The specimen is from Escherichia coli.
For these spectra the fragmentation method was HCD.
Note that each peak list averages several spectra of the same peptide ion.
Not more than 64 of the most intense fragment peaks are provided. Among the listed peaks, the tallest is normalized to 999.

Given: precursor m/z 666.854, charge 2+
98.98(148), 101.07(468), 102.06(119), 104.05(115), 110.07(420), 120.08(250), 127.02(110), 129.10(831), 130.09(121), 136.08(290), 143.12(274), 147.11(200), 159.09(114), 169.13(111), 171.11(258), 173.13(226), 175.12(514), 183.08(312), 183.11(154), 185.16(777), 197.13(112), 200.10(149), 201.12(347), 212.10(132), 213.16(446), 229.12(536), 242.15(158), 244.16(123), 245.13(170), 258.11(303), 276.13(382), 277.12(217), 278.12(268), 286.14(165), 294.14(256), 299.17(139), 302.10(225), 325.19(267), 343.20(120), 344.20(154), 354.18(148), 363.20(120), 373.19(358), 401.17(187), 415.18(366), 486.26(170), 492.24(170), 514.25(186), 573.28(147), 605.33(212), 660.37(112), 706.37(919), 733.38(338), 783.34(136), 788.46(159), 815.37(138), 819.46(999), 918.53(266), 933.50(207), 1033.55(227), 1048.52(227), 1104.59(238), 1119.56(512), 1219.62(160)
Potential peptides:
1. LDADVITIETSR	confident
PTMs: none
Formula: C56H97N15O22
Calculated mass: 1331.6933 Da
Matched intensity: 37%
Protein match: 5-methyltetrahydropteroyltriglutamate--homocysteine methyltransferase (metE, P25665)
Residues: 657-668
Taxon: Escherichia coli
Order not shown by the fragments: T10-S11
Fragment ions: 819.46 is y7, 706.37 is y6, 229.12 is b2, 175.12 is y1, 415.18 is b4, 201.12 is a2, 918.53 is y8, 1104.59 is y10, 1033.55 is y9, 302.10 is int. DAD, 605.33 is y5, 401.17 is int. DADV, 514.25 is b5, 486.26 is a5, 492.24 is y4, 245.13 is y2-NH3, 286.14 is int. ADV, 1219.62 is y11, 363.20 is y3, 102.06 is imm(E)